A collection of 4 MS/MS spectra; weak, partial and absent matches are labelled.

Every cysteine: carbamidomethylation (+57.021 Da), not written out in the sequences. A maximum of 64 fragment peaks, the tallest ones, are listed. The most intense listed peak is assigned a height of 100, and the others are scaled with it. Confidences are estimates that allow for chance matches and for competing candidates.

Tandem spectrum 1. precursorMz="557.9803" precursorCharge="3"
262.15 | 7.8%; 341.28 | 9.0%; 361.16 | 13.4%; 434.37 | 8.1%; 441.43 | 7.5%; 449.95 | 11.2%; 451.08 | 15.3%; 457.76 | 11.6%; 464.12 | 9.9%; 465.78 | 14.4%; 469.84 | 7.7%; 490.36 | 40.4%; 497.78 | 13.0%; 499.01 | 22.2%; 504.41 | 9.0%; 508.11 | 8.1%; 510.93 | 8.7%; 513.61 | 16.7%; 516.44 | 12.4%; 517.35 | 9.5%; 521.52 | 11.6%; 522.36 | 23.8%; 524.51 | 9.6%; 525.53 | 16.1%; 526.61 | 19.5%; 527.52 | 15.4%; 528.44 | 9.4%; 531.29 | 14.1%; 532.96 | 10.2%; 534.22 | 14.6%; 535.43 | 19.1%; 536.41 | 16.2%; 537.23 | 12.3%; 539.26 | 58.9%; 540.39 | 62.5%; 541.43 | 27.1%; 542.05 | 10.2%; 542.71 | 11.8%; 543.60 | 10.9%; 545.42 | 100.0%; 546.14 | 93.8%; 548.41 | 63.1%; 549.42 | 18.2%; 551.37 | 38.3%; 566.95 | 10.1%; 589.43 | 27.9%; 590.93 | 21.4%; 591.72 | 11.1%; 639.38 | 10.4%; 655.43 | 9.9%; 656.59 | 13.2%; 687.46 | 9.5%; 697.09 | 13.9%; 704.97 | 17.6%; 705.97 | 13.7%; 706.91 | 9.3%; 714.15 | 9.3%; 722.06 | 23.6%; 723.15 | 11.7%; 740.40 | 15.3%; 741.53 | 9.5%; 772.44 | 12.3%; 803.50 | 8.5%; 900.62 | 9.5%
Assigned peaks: y2 (262.15), y3 (361.16), y4 (490.36), y5 (589.43), y7 (803.50), y14(2+) (772.44), b3 (341.28), b6 (655.43), b12(2+) (656.59), b5-NH3 (551.37), a4 (441.43), a5 (540.39)
Peptide call: KVP(+15.99)QVSTP(+15.99)TLVEVSR [99%]
Error: -0.7 ppm | Cleavages seen: 8 of 14 | Protein match: Albumin (ALB, P02768)

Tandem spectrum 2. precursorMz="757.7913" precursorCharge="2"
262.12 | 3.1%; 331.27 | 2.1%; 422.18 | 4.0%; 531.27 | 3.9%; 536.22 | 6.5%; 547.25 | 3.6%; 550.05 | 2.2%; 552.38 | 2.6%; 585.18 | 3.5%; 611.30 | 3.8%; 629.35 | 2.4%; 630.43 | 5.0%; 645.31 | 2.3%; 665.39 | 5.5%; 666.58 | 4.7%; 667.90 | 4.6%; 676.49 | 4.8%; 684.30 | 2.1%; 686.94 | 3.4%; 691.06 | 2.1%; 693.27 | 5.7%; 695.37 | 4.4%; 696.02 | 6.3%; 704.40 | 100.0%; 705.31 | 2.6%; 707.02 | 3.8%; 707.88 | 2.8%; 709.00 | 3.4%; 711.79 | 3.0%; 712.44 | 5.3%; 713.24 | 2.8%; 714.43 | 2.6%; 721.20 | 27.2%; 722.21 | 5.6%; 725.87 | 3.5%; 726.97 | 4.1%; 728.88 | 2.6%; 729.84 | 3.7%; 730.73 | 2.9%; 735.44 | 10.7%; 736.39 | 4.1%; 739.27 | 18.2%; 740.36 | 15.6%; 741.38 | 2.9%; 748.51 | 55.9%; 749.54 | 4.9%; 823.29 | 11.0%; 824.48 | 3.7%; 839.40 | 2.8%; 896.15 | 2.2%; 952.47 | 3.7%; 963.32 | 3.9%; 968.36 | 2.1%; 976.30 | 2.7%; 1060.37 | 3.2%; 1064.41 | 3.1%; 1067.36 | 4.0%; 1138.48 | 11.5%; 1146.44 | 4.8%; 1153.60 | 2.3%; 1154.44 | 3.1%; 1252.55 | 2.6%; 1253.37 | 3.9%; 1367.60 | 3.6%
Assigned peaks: y4 (552.38), y7 (839.40), y8 (968.36), y10 (1154.44), y11 (1253.37), b2 (262.12), b5 (547.25), b9 (963.32), b10-NH3 (1060.37), a7 or y6-NH3 (735.44), precursor-H2O(2+) (748.51)
Peptide call: TCVADESAENCDK(+15.99) [99%]
Error: +1.3 ppm | Cleavages seen: 5 of 12 | Protein match: Albumin (ALB, P02768)

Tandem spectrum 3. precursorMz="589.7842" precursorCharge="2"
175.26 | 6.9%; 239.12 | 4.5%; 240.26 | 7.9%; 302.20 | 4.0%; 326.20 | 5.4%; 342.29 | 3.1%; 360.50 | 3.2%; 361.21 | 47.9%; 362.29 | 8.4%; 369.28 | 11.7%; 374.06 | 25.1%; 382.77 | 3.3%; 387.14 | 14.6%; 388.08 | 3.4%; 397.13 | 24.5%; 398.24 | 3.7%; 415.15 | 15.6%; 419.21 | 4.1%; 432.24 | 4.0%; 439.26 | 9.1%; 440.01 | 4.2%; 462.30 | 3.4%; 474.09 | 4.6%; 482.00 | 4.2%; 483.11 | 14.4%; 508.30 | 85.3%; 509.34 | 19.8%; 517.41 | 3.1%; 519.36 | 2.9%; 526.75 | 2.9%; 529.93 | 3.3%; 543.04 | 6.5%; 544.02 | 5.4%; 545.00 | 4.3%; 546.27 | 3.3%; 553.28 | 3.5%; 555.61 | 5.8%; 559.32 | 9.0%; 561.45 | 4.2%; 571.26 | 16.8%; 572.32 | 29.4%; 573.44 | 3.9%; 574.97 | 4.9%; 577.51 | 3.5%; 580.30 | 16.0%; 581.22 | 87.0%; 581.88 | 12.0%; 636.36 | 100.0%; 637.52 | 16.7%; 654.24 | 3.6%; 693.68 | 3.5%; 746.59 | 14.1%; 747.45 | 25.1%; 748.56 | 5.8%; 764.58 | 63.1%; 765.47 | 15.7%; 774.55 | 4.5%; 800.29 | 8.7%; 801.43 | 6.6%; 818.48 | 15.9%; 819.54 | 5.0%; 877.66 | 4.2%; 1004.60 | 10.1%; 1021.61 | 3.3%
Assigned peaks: y1 (175.26), y3 (361.21), y4 (508.30), y5 (636.36), y6 (764.58), y6(2+) (382.77), y7 (877.66), y7(2+) (439.26), y8(2+) (483.11), b3 (302.20), b4 (415.15), b7 (818.48), b9 (1004.60), y6-NH3 (747.45), b4-H2O (397.13), b6-NH3 (654.24), a4 (387.14), precursor-H2O(2+) (581.22), y3 13C (362.29), b4-H2O 13C (398.24), y4 13C (509.34), y5 13C (637.52), y6-NH3 13C (748.56), y6 13C (765.47), b7 13C (819.54)
Peptide call: (-17.03)-CASLQKFGER [99%]
Error: -1.0 ppm | Cleavages seen: 7 of 9 | Protein match: Albumin (ALB, P02768)

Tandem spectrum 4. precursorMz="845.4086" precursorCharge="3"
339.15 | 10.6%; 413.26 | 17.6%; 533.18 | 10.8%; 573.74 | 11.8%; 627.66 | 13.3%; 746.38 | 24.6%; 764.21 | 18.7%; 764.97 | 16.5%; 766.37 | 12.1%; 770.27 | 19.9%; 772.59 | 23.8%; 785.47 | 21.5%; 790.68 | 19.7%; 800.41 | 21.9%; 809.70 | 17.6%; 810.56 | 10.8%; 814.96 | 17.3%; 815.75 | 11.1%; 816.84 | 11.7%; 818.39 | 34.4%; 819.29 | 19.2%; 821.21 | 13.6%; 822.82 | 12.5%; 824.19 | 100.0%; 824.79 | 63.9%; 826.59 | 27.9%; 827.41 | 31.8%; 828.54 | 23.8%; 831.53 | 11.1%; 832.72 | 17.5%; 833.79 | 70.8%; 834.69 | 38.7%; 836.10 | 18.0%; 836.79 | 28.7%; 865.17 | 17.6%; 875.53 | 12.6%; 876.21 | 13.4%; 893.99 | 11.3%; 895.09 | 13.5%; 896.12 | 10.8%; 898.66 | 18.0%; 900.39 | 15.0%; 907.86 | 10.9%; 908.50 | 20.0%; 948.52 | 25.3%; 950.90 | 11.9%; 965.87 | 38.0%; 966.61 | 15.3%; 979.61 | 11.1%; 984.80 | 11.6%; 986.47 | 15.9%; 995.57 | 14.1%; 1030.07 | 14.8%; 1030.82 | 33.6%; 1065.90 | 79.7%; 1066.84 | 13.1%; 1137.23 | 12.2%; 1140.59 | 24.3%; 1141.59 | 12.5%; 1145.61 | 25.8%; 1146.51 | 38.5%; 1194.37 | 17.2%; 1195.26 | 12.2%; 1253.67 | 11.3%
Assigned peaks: y3 (413.26), y6 (785.47), y7 (898.66), y9 (1140.59), y10 (1253.67), y10(2+) (627.66), y13(2+) (770.27), y14(2+) (826.59), y15(2+) (907.86), y16(2+) (965.87), y17(2+) (1030.07), y18(2+) (1065.90), y19(2+) (1145.61), y19(3+) (764.21), b15(2+) (875.53), y20(2+) or b20(2+) (1194.37), y9 13C (1141.59)
Peptide call: M(+15.99)PCAEDYLSVVLNQLCVLHEK [70%] / MP(+15.99)CAEDYLSVVLNQLCVLHEK [30%]
Localization is not certain.
Protein match: Albumin (ALB, P02768)

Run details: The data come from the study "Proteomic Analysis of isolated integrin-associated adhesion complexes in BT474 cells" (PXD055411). Organism of origin: Homo sapiens. Spectra were acquired on LTQ FT. Fragment m/z values are accurate only to about 0.5.